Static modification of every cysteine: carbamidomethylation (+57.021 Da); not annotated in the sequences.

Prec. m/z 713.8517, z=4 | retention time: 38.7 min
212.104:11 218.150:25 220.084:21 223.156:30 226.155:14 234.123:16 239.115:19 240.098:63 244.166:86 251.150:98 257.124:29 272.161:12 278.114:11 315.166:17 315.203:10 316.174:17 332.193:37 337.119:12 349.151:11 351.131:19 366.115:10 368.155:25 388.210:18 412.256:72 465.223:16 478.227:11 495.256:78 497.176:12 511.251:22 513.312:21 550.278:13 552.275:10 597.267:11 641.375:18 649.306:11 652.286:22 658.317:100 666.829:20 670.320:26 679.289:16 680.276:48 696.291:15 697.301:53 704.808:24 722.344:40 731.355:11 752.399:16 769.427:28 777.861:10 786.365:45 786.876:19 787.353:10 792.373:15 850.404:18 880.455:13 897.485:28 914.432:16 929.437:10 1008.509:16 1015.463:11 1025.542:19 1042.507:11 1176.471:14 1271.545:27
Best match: LHHQFEHLGSEQQQQQQQQTPAPK (0.99)
Molecular formula: C122H186N40O40; Calculated mass: 2851.3750 Da; Explained intensity: 49%; Bonds covered: 16 of 23; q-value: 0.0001; Source protein: C3H1-type domain-containing protein (mex-1, A0A8S4QD38); Residues: 288-311
Fragment matches: b11(2+) at 658.317, b2 at 251.150, y2 at 244.166, y4 at 412.256, b13(2+) at 786.365, b12(2+) at 722.344, a2 at 223.156, internal-QQ at 257.124, y8 at 897.485, y7 at 769.427, y5 at 513.312, y9 at 1025.542, b3 at 388.210, b14(2+) at 850.404, b15(2+) at 914.432, y9-NH3 at 1008.509, b7(2+) at 465.223, y7-NH3 at 752.399, b6 at 792.373, y2-H2O at 226.155, y8-NH3 at 880.455, b9(2+) at 550.278, b11-H2O(2+) at 649.306, y3 at 315.203, b13-NH3(2+) at 777.861, b7 at 929.437

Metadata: The study covers Caenorhabditis elegans and Homo sapiens. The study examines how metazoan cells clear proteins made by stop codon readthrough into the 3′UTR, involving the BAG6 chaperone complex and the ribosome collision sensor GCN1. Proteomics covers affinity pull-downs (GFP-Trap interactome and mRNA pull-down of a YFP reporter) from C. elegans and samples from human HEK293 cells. enzyme=trypsin. Precursors were fragmented using HCD; instrument: Q Exactive HF.